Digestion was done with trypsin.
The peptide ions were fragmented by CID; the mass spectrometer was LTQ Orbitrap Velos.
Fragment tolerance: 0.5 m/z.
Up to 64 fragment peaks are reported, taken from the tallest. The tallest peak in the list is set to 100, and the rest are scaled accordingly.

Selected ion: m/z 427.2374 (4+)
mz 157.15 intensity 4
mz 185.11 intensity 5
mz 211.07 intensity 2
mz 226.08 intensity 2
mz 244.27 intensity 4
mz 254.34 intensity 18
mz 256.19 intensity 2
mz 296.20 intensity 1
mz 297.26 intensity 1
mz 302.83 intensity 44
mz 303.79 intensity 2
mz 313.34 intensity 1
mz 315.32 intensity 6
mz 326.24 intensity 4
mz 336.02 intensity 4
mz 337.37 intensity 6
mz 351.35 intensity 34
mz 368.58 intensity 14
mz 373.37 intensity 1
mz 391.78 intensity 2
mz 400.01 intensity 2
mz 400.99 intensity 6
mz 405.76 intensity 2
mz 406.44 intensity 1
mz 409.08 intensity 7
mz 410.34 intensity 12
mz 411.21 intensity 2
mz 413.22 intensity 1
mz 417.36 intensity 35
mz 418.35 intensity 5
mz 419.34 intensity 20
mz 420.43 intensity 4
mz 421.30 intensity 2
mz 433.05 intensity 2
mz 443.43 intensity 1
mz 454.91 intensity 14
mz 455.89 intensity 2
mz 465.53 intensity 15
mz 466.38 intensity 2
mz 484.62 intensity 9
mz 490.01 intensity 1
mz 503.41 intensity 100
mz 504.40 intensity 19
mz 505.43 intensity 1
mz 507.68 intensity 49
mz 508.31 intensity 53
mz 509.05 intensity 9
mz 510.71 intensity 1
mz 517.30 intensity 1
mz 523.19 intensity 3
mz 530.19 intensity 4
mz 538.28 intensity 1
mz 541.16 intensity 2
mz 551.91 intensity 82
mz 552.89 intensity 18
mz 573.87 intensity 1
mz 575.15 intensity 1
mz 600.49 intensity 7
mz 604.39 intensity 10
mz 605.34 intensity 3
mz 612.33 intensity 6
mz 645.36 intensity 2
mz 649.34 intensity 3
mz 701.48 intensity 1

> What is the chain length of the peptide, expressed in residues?
The peptide has 17 residues.

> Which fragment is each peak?
m/z 454.91: y8++
m/z 503.41: y9++ +P
m/z 551.91: y10++ +P
m/z 368.58: y10+++
m/z 465.53: y13+++ +PPP
m/z 484.62: y14+++ +G
m/z 508.31: y15+++ +A
m/z 185.11: b2 +AL
m/z 410.34: b5 +AGP
m/z 254.34: b6++ +P
m/z 604.39: b7 +P
m/z 302.83: b7++
m/z 351.35: b8++ +P
m/z 411.21: b5 isotope
m/z 605.34: b7 isotope

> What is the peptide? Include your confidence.
1. ALAGPPPPPPPPHPHAR	confident, 99%

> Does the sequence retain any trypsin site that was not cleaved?
No site was missed.

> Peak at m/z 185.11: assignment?
What appears at m/z 185.11 is b2, namely the first 2 residues (AL), charge 1+.

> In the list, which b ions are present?
b2, b5, b6, b7 and b8.

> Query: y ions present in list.
y8, y9, y10, y13, y14 and y15.